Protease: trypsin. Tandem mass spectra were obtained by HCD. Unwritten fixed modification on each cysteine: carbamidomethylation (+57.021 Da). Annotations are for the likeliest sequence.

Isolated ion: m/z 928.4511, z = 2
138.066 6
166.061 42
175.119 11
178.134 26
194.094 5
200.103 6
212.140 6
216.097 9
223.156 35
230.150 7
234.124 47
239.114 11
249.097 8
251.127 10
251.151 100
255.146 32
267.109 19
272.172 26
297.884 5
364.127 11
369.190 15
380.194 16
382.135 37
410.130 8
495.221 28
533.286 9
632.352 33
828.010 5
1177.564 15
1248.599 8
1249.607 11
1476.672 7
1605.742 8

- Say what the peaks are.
  - 175.119: y1
- 272.172: y2
- 533.286: y4
- 632.352: y5
- 1177.564: y11
- 1248.599: y12
- 1605.742: y15
- 251.151: b2
- 380.194: b3
- 495.221: b4
- 255.146: y2-NH3
- 369.190: y3-NH3
- 223.156: a2
- 200.103: int(QA)
- 216.097: int(SQ)
- 239.114: int(HE-CO)
- 249.097: int(HE-H2O)
- 267.109: int(HE)
- 364.127: int(HED-H2O)
- 382.135: int(HED)
- 1249.607: y12 iso1

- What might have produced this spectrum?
  LHEDLAGSSQADVFNPR - 0.99

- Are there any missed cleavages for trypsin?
  None were missed.

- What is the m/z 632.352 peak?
  m/z 632.352 is labelled y5, which refers to the last 5 residues (VFNPR), charge 1+.

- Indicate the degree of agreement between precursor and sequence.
  A theoretical m/z of 928.4503 puts the error at +0.9 ppm.